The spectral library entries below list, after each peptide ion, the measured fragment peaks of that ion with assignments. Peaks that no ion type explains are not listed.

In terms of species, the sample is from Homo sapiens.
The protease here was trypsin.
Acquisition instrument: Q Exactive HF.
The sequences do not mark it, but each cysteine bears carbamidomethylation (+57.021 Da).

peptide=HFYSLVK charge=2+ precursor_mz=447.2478
{110.072, 100} (H immonium)
{120.081, 8} (F immonium)
{129.102, 43} (y1-H2O)
{130.086, 52} (y1-NH3)
{136.076, 16} (Y immonium)
{147.113, 53} (y1)
{173.129, 2} (int SL-CO)
{201.123, 2} (int SL)
{213.159, 1} (int LV)
{228.172, 2} (y2-H2O)
{246.181, 15} (y2)
{257.140, 31} (a2)
{283.145, 6} (int FY-CO)
{285.134, 46} (b2)
{311.139, 8} (int FY)
{346.175, 9} (int YSL-H2O)
{364.186, 2} (int YSL)
{380.160, 8} (int FYS-H2O)
{398.170, 10} (int FYS)
{430.187, 16} (b3-H2O)
{517.219, 21} (b4-H2O)
{535.229, 24} (b4)
{609.362, 11} (y5)
{620.319, 12} (a5)
{630.300, 23} (b5-H2O)
{648.315, 13} (b5)
{756.431, 14} (y6)
Posterior probability: 98%

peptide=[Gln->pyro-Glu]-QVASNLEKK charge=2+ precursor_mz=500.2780
{101.071, 11} (Q immonium)
{102.056, 31} (E immonium)
{129.102, 100} (y1-H2O)
{130.087, 36} (y1-NH3)
{147.113, 34} (y1)
{183.113, 67} (a2)
{202.081, 13} (int SN)
{254.152, 8} (a3)
{275.207, 40} (y2)
{282.144, 17} (b3)
{359.708, 18} (y6++)
{395.229, 14} (y7++)
{517.336, 11} (y4)
{631.368, 11} (y5)
{718.406, 34} (y6)
{772.410, 9} (y7-NH3)
{789.443, 17} (y7)
Posterior probability: 99%